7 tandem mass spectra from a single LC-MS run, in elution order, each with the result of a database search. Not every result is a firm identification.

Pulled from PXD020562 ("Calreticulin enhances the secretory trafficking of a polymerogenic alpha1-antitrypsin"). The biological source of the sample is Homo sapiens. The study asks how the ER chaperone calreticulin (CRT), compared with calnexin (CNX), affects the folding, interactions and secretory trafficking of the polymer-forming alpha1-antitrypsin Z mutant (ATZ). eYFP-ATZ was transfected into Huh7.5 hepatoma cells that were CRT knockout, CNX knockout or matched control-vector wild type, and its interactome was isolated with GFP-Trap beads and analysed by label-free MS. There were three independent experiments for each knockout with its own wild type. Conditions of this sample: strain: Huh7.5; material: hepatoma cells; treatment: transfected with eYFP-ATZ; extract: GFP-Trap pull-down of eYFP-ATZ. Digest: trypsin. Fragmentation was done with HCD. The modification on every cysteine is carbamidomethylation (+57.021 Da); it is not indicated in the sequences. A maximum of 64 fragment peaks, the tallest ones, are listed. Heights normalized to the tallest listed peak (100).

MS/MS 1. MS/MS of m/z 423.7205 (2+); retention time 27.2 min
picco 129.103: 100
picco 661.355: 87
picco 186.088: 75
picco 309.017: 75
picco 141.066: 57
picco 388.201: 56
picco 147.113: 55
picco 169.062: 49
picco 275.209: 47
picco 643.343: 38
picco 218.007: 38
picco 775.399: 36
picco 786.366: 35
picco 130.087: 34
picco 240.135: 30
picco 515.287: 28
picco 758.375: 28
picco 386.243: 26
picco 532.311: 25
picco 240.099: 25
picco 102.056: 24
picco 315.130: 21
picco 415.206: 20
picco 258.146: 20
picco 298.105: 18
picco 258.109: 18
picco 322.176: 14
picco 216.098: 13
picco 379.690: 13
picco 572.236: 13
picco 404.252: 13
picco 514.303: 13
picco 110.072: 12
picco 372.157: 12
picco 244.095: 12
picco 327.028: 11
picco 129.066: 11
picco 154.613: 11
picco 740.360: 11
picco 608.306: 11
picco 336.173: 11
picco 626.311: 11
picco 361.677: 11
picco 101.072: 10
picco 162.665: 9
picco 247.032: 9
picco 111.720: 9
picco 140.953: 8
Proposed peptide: ANEQEKK, probability 99%
Ions assigned: 101.07 = immonium Q, 102.06 = immonium E, 129.10 = y(1)-H2O, 130.09 = y(1)-NH3, 147.11 = y(1), 169.06 = b(2)-NH3, 186.09 = b(2), 216.10 = int. NE-CO, 240.10 = int. EQ-H2O, 244.10 = int. NE, 258.11 = int. EQ, 258.15 = y(4)-NH3²⁺, 275.21 = y(2), 298.11 = b(3)-NH3, 315.13 = b(3), 322.18 = y(5)-H2O²⁺, 379.69 = y(6)-NH3²⁺, 386.24 = y(3)-H2O, 388.20 = y(6)²⁺, 404.25 = y(3), 415.21 = precursor-NH3²⁺, 514.30 = y(4)-H2O, 515.29 = y(4)-NH3, 532.31 = y(4), 572.24 = b(5), 643.34 = y(5)-H2O, 661.36 = y(5), 758.38 = y(6)-NH3, 775.40 = y(6)

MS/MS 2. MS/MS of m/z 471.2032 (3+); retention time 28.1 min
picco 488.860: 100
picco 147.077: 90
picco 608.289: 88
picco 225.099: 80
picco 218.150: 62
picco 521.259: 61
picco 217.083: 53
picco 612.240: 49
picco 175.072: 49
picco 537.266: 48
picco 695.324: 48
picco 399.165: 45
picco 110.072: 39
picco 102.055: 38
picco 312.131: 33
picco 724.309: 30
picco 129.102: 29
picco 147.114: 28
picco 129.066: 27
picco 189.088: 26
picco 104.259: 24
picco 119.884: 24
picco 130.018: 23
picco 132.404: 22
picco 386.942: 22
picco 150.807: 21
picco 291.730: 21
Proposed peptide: SHSSGSSSSSSSEAK, probability 99%
Ions assigned: 102.06 = immonium E, 110.07 = immonium H, 129.10 = y(1)-H2O, 147.08 = int. SS-CO, 147.11 = y(1), 175.07 = int. SS, 189.09 = int. SE-CO, 217.08 = int. SE, 218.15 = y(2), 225.10 = b(2), 312.13 = b(3), 399.17 = b(4), 521.26 = y(5), 608.29 = y(6), 612.24 = b(7)-H2O, 695.32 = y(7)

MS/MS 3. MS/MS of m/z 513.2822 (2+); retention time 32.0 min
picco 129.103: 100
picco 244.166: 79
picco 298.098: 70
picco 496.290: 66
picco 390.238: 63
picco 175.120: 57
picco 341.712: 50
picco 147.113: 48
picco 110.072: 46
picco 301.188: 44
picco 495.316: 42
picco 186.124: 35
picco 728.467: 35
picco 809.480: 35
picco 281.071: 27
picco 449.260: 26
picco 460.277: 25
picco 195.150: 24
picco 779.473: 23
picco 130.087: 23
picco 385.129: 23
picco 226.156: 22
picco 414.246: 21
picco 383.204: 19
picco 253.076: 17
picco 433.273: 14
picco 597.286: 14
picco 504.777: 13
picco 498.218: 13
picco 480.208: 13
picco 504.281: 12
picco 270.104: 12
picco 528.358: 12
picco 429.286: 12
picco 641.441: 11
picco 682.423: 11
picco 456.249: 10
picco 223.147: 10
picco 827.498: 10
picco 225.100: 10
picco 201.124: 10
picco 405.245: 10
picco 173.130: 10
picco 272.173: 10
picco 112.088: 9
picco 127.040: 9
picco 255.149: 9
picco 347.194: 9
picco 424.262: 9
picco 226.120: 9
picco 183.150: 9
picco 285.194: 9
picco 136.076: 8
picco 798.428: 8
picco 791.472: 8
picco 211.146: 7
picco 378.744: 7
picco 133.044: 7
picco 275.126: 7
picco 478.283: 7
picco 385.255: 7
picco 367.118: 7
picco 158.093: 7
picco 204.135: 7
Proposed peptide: CHSLVGKPK, probability 99%
Ions assigned: 110.07 = immonium H, 129.10 = y(1)-H2O, 130.09 = y(1)-NH3, 133.04 = a(1), 147.11 = y(1), 226.16 = y(2)-H2O, 244.17 = y(2), 270.10 = a(2), 285.19 = int. VGK, 298.10 = b(2), 367.12 = b(3)-H2O, 385.13 = b(3), 424.26 = y(8)-H2O²⁺, 429.29 = y(4), 433.27 = y(8)²⁺, 480.21 = b(4)-H2O, 498.22 = b(4), 504.28 = precursor-H2O²⁺, 504.78 = precursor-NH3²⁺, 528.36 = y(5), 597.29 = b(5), 641.44 = y(6), 728.47 = y(7)

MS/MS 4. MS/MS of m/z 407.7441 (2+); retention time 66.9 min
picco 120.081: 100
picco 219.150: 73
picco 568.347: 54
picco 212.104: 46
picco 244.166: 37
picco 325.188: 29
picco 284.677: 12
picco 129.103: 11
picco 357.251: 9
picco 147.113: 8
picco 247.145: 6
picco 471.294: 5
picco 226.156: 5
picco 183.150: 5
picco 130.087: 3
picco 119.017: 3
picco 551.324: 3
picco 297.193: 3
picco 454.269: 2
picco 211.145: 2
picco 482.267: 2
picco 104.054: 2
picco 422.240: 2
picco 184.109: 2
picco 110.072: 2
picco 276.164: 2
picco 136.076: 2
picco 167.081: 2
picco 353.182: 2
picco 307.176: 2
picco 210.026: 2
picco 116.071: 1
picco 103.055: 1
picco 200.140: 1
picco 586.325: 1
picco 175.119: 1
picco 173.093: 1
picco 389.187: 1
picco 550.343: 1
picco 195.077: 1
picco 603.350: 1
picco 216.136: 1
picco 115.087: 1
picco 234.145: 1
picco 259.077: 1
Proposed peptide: FVPNLPK, probability 99%
Ions assigned: 120.08 = immonium F, 129.10 = y(1)-H2O, 130.09 = y(1)-NH3, 147.11 = y(1), 183.15 = int. LP-CO, 184.11 = int. PN-CO, 211.15 = int. LP, 212.10 = int. PN, 219.15 = a(2), 226.16 = y(2)-H2O, 244.17 = y(2), 247.15 = b(2), 276.16 = y(5)-NH3²⁺, 284.68 = y(5)²⁺, 325.19 = int. PNL, 357.25 = y(3), 422.24 = int. PNLP, 454.27 = y(4)-NH3, 471.29 = y(4), 551.32 = y(5)-NH3, 568.35 = y(5)

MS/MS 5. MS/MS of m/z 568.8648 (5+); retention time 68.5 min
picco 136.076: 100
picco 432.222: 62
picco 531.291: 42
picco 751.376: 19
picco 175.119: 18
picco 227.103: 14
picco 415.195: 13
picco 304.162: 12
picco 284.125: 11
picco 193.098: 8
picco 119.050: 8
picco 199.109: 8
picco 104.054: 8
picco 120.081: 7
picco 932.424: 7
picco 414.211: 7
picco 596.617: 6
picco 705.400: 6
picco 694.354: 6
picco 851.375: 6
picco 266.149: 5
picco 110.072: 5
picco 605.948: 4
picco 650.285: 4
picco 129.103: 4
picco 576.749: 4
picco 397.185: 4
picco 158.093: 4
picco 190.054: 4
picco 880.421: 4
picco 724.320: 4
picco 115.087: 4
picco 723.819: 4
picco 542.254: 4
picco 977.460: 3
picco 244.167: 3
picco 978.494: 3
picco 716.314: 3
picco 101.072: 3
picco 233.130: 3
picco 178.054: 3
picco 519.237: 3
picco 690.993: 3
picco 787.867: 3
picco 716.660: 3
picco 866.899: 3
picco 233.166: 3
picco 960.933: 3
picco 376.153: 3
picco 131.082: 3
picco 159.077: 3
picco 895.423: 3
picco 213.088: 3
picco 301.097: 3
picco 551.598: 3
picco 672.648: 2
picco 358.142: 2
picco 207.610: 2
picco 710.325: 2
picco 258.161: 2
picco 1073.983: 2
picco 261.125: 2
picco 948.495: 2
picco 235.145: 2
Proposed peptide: YPDHMKQHDFFKSAMPEGYVQER, probability 99%
Ions assigned: 101.07 = immonium Q, 104.05 = immonium M, 110.07 = immonium H, 120.08 = immonium F, 131.08 = int. SA-CO, 136.08 = immonium Y, 158.09 = y(1)-NH3, 159.08 = int. SA, 175.12 = y(1), 199.11 = int. PE-CO, 207.61 = y(3)-H2O²⁺, 213.09 = int. PD, 227.10 = int. PE, 233.13 = a(2), 261.13 = b(2), 266.15 = y(4)²⁺, 284.13 = int. PEG, 304.16 = y(2), 358.14 = b(3)-H2O, 376.15 = b(3), 414.21 = y(3)-H2O, 415.20 = y(3)-NH3, 432.22 = y(3), 519.24 = b(8)²⁺, 531.29 = y(4), 576.75 = b(9)²⁺, 650.29 = b(10)²⁺, 694.35 = y(5), 723.82 = b(11)²⁺, 724.32 = b(11)²⁺+i, 751.38 = y(6), 787.87 = b(12)²⁺, 866.90 = b(14)²⁺, 880.42 = y(7), 932.42 = b(15)²⁺, 1073.98 = b(18)²⁺

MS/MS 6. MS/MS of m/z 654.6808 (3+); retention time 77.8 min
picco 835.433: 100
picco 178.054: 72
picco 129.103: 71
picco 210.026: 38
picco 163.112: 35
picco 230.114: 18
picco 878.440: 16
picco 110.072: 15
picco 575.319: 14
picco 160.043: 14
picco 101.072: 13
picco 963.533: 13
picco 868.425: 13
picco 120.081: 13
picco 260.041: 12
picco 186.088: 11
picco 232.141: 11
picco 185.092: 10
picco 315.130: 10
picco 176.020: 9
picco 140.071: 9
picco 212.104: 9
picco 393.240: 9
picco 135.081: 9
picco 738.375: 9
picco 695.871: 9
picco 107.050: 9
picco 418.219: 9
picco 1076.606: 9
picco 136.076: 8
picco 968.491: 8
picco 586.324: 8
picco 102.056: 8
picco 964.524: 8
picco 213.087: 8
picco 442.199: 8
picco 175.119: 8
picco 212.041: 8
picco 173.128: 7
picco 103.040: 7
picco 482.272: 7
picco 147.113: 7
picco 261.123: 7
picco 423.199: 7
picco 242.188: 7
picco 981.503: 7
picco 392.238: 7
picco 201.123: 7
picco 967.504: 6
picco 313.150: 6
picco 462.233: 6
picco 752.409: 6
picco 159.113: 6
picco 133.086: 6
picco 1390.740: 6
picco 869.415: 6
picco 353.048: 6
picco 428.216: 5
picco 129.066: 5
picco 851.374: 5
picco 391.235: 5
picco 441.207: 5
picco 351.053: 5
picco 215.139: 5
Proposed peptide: QTTQINAELKPYITEGR, probability 99%
Ions assigned: 101.07 = a(1), 102.06 = immonium E, 136.08 = immonium Y, 175.12 = y(1), 212.10 = b(2)-H2O, 213.09 = b(2)-NH3, 230.11 = b(2), 232.14 = y(2), 313.15 = b(3)-H2O, 315.13 = int. NAE, 418.22 = y(7)²⁺, 428.22 = int. INAE, 441.21 = b(4)-H2O, 442.20 = b(4)-NH3, 462.23 = y(4), 482.27 = y(8)²⁺, 575.32 = y(5), 695.87 = y(12)²⁺, 738.38 = y(6), 752.41 = y(13)²⁺, 835.43 = y(7), 868.43 = b(8)-H2O, 869.42 = b(8)-NH3, 963.53 = y(8), 981.50 = b(9)-H2O, 1076.61 = y(9), 1390.74 = y(12)

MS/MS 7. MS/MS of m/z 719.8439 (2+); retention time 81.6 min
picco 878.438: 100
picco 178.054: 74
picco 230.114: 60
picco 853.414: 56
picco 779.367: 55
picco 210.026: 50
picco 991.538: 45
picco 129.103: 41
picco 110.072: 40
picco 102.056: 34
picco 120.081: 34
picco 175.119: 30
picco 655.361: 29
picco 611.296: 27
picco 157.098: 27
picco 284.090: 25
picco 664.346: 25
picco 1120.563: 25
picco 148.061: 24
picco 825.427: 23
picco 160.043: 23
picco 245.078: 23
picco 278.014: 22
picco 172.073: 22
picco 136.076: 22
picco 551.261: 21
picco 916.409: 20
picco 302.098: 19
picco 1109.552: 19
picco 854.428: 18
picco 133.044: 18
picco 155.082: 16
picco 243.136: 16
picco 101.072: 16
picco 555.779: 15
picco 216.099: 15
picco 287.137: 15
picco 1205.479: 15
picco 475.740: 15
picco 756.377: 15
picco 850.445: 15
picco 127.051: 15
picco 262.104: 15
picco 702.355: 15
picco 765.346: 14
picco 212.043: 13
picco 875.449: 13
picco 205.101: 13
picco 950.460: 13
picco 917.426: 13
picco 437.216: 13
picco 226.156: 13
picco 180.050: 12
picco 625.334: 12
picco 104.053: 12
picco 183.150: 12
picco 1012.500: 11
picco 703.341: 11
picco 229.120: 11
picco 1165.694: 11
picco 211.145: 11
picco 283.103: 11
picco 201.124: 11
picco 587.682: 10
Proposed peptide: no reliable match